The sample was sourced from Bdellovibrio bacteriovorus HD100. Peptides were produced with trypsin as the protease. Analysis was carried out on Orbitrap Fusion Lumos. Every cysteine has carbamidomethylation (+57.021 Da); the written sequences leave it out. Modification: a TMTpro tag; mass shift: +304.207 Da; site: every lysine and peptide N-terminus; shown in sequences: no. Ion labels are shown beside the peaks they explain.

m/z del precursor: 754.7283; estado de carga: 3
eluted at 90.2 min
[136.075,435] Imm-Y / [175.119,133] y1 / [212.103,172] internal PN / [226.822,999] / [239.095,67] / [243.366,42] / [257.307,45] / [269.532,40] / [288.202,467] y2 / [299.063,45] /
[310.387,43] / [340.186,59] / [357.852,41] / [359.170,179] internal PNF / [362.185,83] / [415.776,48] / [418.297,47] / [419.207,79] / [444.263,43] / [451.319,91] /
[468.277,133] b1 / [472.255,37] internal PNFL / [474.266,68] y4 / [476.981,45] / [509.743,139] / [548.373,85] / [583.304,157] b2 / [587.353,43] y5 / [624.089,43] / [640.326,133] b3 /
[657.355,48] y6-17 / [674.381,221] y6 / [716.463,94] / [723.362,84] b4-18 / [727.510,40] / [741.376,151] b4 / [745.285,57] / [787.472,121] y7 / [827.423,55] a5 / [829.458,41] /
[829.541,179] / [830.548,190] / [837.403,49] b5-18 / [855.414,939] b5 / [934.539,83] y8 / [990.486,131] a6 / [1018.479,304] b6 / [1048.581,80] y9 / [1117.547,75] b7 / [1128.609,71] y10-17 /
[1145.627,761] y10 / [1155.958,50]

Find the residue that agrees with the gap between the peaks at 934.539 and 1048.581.
A difference of 114.042 is observed; it matches asparagine (N), residue mass 114.043.

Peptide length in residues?
It contains 17 residues.

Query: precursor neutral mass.
Applying (m/z − 1.00728) × 3 yields 2261.163 Da.

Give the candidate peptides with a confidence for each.
YDGTNYVPNFLSLADIR
ID confidence: 99%

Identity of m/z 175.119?
The peak at m/z 175.119 belongs to y1, i.e. the last residue (R), charge 1+.

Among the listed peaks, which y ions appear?
y1, y2, y4, y5, y6, y7, y8, y9 and y10.